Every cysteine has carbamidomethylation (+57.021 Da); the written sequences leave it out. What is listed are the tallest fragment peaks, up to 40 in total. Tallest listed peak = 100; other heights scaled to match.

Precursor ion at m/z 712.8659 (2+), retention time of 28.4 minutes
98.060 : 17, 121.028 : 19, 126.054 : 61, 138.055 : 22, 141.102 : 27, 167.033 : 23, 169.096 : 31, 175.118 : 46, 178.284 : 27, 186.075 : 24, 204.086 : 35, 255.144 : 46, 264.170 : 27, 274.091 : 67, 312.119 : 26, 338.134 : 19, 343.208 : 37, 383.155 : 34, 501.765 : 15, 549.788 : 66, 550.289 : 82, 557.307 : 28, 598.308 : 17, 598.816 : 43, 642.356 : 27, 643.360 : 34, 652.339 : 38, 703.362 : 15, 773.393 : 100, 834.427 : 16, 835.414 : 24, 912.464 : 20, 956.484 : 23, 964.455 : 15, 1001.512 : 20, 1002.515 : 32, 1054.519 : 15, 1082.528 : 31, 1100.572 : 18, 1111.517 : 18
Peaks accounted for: 175.118: y(1) | 343.208: y(3) | 773.393: y(7) | 557.307: y(10) 2+ | 312.119: b(3) | 383.155: b(4) | 652.339: b(6) | 1082.528: b(10) | 255.144: y(2)-NH3 | 912.464: y(8)-NH3
Peptide: [Gln->pyro-Glu]-QAEALRPFGEAPR (0.90)
Modifications: cyclisation to pyroglutamate on the N-terminus
Chemical formula: C63H97N19O19
Precursor error: -2.5 ppm
Intensity explained: 32%
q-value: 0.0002
Protein: Glypican-1 (GPC1, P35052)
Measured neutral mass: 1423.717 Da

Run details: Organism(s): Homo sapiens. The sample: material: conditioned medium; strain: follower subpopulation. Digestion was done with trypsin. Instrument: Thermo Orbitrap Fusion Lumos Tribrid; fragmentation: HCD.